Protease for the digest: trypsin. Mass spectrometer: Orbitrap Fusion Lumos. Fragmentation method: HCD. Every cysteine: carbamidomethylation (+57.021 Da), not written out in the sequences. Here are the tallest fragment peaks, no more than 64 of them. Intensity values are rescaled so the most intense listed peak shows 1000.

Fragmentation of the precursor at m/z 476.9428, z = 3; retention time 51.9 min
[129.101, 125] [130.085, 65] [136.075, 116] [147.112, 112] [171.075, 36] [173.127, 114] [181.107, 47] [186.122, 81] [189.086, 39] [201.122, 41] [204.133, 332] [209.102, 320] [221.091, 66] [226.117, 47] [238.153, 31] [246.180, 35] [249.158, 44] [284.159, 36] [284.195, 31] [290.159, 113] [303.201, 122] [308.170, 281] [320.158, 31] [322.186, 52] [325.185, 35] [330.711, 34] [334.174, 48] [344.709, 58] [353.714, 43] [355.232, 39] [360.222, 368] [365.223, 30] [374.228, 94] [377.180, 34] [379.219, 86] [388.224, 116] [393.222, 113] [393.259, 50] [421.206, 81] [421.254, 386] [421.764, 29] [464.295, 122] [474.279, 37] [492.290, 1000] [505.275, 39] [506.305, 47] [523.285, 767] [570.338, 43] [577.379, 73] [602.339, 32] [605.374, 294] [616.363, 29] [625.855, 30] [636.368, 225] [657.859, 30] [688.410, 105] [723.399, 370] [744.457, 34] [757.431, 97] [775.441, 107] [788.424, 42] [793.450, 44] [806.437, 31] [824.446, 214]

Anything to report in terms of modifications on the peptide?
Modifications to report: none.

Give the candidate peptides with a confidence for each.
HAVIALTSIYGVGK (0.99)

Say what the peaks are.
| m/z | ion |
|---|---|
| 492.290 | b5 |
| 523.285 | y5 |
| 421.254 | b4 |
| 723.399 | y7 |
| 360.222 | y4 |
| 204.133 | y2 |
| 209.102 | b2 |
| 605.374 | b6 |
| 308.170 | b3 |
| 636.368 | y6 |
| 824.446 | y8 |
| 129.101 | y1-H2O |
| 464.295 | a5 |
| 303.201 | y3 |
| 388.224 | b8-H2O++ |
| 136.075 | Y immonium |
| 173.127 | SI-CO internal |
| 290.159 | b3-H2O |
| 147.112 | y1 |
| 775.441 | b8-H2O |
| 688.410 | b7-H2O |
| 186.122 | y2-H2O |
| 421.206 | SIYG internal |
| 577.379 | a6 |
| 221.091 | YG internal |
| 130.085 | y1-NH3 |
| 344.709 | b7-H2O++ |
| 393.259 | a4 |
| 334.174 | IYG internal |
| 181.107 | a2 |
| 793.450 | b8 |
| 353.714 | b7++ |
| 201.122 | SI internal |
| 355.232 | AVIA internal |
| 189.086 | TS internal |
| 474.279 | b5-H2O |
| 171.075 | TS-H2O internal |
| 377.180 | YGVG internal |
| 320.158 | YGV internal |
| 284.195 | AVI internal |
| 806.437 | y8-H2O |

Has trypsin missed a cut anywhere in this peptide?
No site was missed.

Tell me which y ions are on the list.
y1, y2, y3, y4, y5, y6, y7 and y8.

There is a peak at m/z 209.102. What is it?
The peak at m/z 209.102 is b2: the first 2 residues (HA), charge 1+.

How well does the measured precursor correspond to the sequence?
The m/z should be 476.9452 in theory, so the error is -4.9 ppm.